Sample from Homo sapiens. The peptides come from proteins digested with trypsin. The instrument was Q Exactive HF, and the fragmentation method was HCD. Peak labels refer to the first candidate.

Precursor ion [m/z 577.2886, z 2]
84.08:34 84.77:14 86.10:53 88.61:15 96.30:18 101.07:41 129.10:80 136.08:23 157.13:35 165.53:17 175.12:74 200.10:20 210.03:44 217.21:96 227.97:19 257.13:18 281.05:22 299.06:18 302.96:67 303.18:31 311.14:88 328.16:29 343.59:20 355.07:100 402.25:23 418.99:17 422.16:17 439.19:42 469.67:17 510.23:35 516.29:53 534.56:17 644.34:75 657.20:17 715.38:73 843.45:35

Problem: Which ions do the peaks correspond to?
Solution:
- imm Q, 101.07
- y1, 175.12
- y2, 303.18
- b3, 311.14
- int AQQ, 328.16
- y3, 402.25
- b4-NH3, 422.16
- b4, 439.19
- b5, 510.23
- y4, 516.29
- y5, 644.34
- y6, 715.38
- y7, 843.45

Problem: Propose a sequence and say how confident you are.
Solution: [Gln->pyro-Glu]-QAQQAQNVQR
P(correct): 0.99

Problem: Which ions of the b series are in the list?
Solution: b3, b4 and b5.

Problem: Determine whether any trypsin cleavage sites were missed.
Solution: It has none.

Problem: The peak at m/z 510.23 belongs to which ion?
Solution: The ion b5 accounts for m/z 510.23: the first 5 residues (QAQQA), charge 1+.

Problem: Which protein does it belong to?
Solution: Suppressor of SWI4 1 homolog (PPAN, Q9NQ55), residues 326 to 335.